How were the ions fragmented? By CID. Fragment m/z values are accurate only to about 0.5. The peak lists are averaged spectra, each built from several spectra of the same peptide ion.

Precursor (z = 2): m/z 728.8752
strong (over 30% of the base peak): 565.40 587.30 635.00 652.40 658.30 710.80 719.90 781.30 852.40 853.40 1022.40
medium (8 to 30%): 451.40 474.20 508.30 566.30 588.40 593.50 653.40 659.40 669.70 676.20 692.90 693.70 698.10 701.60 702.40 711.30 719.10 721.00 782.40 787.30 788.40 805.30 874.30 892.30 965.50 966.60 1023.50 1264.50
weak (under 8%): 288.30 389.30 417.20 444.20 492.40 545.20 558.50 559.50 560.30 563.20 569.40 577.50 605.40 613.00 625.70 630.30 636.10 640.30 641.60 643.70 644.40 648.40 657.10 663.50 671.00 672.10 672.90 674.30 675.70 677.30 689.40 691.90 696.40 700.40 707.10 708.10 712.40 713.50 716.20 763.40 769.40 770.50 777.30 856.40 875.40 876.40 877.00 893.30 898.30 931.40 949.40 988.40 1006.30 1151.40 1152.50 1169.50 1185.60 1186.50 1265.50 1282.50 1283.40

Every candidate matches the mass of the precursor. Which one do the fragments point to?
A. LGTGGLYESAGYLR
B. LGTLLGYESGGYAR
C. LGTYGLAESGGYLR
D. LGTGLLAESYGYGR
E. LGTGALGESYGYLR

It is C, LGTYGLAESGGYLR. Count the b and y ions that match: 11 for A, 6 for B, 22 for C, 8 for D and 13 for E.

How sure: confident
Matched peaks: y2 (288.30); b4-H2O (417.20); y3 (451.40); b5-H2O (474.20); b5 (492.40); y4 (508.30); y5 (565.40); y5 iso1 (566.30); b6-H2O (587.30); b6-H2O iso1 (588.40); y11^2 (593.50); b6 (605.40); y12-H2O^2 (635.00); y6 (652.40); y6 iso1 (653.40); b7-H2O (658.30); b7-H2O iso1 (659.40); b7 (676.20); b7 iso1 (677.30); precursor-H2O^2 (719.90); y7-H2O (763.40); y7 (781.30); y7 iso1 (782.40); b8-H2O (787.30); b8-H2O iso1 (788.40); b8 (805.30); y8 (852.40); y8 iso1 (853.40); b9-H2O (874.30); b9-H2O iso1 (875.40); b9 (892.30); b9 iso1 (893.30); b10-H2O (931.40); b10 (949.40); y9 (965.50); y9 iso1 (966.60); b11-H2O (988.40); y10 (1022.40); y10 iso1 (1023.50); b12 (1169.50); y11 (1185.60); y11 iso1 (1186.50); b13-H2O (1264.50); b13-H2O iso1 (1265.50); b13 (1282.50); b13 iso1 (1283.40)